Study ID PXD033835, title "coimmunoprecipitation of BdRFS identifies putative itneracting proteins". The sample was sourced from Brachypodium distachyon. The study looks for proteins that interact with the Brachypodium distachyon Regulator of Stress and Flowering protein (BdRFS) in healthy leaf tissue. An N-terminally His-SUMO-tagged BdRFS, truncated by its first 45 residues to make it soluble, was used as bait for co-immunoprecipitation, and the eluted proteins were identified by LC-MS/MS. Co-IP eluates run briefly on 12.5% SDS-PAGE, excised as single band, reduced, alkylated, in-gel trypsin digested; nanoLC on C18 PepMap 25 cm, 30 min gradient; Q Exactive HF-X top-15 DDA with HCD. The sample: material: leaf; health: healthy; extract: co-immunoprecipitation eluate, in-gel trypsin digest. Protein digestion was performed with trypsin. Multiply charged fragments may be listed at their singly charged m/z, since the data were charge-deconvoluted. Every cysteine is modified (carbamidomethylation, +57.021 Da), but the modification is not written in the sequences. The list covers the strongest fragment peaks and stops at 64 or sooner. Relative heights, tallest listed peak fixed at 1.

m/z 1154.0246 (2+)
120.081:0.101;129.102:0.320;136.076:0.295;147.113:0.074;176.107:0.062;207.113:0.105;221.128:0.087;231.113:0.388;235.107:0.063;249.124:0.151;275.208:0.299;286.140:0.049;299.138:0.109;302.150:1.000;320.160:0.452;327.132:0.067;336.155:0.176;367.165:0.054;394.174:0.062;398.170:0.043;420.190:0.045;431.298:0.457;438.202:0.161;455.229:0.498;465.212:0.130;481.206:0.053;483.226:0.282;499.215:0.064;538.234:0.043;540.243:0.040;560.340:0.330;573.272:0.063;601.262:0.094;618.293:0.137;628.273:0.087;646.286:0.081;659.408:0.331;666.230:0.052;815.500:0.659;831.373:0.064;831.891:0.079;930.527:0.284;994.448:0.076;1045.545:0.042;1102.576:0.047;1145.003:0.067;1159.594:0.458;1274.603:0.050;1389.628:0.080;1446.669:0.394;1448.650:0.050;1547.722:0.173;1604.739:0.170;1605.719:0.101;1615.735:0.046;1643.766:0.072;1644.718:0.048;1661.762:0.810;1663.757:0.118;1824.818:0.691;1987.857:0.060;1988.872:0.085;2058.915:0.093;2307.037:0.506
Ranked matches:
- FTAYYGGTGS[+27.9949]DGGDDGVVEGVKK: 90%
Elemental formula: C100H147N25O38
Theoretical neutral mass: 2306.0339 Da
Precursor mass error: +0.3 ppm
Protein match: Uncharacterized protein (LOC100827723, I1IQE0)
Location: 101-123
Protein's organism: Brachypodium distachyon
Order taken from the database: F1-T2, G9-D11, G16-V17, G20-V21
Ion assignments:
- 147.113: y1
- 275.208: y2
- 431.298: y4
- 560.340: y5
- 659.408: y6
- 815.500: y8
- 930.527: y9
- 1045.545: y10
- 1102.576: y11
- 1159.594: y12
- 1446.669: y15
- 1547.722: y16
- 1604.739: y17
- 1661.762: y18
- 831.373: y18^2+
- 1824.818: y19
- 994.448: y20^2+
- 2058.915: y21
- 249.124: b2
- 320.160: b3
- 483.226: b4
- 646.286: b5
- 129.102: y1-H2O
- 1643.766: y18-H2O
- 1644.718: y18-NH3
- 231.113: b2-H2O
- 302.150: b3-H2O
- 465.212: b4-H2O
- 628.273: b5-H2O
- 221.128: a2
- 455.229: a4
- 618.293: a5
- 1145.003: precursor-H2O^2+
- 2307.037: precursor
- 207.113: internal AY-CO
- 235.107: internal AY
- 286.140: internal VEG
- 299.138: internal YY-CO
- 327.132: internal YY
- 336.155: internal TAY
- 398.170: internal AYY
- 499.215: internal TAYY
- 120.081: imm(F)
- 136.076: imm(Y)